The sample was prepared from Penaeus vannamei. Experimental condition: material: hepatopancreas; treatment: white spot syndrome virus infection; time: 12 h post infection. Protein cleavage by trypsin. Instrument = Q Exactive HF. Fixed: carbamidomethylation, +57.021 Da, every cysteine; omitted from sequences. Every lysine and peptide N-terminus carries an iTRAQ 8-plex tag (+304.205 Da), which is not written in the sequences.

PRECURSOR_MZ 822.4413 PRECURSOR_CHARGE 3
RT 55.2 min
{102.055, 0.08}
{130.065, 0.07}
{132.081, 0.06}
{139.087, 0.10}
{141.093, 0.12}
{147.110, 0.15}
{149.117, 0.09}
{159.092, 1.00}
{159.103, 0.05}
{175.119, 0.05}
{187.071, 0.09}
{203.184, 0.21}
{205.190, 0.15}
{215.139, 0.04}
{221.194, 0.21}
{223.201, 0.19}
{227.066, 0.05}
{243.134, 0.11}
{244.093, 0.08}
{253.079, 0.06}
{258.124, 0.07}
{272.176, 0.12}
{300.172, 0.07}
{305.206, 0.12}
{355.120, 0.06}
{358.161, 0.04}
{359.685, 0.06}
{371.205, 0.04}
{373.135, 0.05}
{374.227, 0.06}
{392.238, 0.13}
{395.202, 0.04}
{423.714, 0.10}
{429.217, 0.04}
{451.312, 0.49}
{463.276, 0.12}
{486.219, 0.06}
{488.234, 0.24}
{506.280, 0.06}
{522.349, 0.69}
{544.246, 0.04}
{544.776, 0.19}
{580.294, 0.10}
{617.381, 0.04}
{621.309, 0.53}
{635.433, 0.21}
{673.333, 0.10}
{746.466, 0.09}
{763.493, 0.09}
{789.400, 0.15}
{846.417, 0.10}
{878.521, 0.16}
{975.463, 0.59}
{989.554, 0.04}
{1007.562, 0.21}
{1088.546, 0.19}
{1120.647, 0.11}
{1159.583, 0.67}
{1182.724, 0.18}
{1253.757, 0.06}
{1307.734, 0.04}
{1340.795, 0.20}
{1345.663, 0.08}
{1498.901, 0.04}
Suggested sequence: SNDPAGELAWLEDQLAK - 99%
PTMs: only the fixed ones | Precursor mass error: -1.6 ppm | Intensity explained: 64% | Bonds covered: 15 of 16 | Protein's organism: Penaeus vannamei | Measured neutral mass: 2464.302 Da | Peptide ends: one end was not made by the enzyme | Order taken from the database: P4-A5
Peak labels:
451.312,y1 +K
522.349,y2 +A
635.433,y3 +L
763.493,y4 +Q
878.521,y5 +D
1007.562,y6 +E
1120.647,y7 +L
392.238,b1 +S
506.280,b2 +N
621.309,b3 +D
789.400,b5 +PA
846.417,b6 +G
975.463,b7 +E
1088.546,b8 +L
1159.583,b9 +A
1345.663,b10 +W
746.466,y4-NH3
989.554,y6-H2O
187.071,internal-GE
215.139,internal-EL-CO
243.134,internal-EL
244.093,internal-DQ
258.124,internal-AW
355.120,internal-EDQ-H2O
358.161,internal-LED
371.205,internal-LAW
373.135,internal-EDQ
486.219,internal-LEDQ
102.055,immonium E
159.092,immonium W